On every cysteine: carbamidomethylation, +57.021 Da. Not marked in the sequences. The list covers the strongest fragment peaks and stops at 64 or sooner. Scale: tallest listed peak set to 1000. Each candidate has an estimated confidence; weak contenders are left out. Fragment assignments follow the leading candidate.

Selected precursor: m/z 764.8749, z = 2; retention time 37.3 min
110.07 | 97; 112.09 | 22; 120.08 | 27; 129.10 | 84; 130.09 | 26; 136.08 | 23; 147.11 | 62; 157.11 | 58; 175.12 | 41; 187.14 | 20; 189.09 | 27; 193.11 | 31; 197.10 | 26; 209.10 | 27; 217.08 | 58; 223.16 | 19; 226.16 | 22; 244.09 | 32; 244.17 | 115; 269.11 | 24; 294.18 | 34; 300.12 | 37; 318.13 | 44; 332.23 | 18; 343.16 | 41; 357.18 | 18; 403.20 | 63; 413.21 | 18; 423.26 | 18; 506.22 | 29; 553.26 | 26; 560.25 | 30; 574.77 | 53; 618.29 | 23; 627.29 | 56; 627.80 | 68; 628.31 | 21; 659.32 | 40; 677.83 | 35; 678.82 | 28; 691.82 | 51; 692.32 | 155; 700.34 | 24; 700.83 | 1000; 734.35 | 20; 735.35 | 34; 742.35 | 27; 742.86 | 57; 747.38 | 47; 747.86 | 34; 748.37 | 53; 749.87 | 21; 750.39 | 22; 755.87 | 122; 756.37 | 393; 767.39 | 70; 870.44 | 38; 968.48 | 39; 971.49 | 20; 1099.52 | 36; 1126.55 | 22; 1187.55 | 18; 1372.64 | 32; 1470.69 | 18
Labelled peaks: 147.11 [y(1) +K], 294.18 [y(2) +F], 700.34 [y(6)], 870.44 [y(8) +AV], 1187.55 [y(11) +TSE], 1372.64 [y(13) +GQ], 659.32 [b(6)], 574.77 [b(11)++], 618.29 [b(12)++ +S], 691.82 [b(13)++ +F], 129.10 [y(1)-H2O], 130.09 [y(1)-NH3], 677.83 [y(13)-H2O++], 197.10 [b(2)-NH3], 755.87 [precursor-H2O++], 756.37 [precursor-NH3++], 300.12 [internal TSE-H2O], 318.13 [internal TSE], 112.09 [imm R-NH3], 120.08 [imm F]
Putative IDs:
1) RGQTSEAVAPESFK and a sodium ion in place of a proton (+21.982 Da), position not fixed by the fragments (prob. 0.75)
2) other (prob. 0.25)

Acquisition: The sample analysed here came from Candida albicans. Sample conditions: material: isolated mitochondria; extract: FASP trypsin digest. Cleavage enzyme: trypsin. Mass spectrometer LTQ Orbitrap Elite, fragmentation HCD.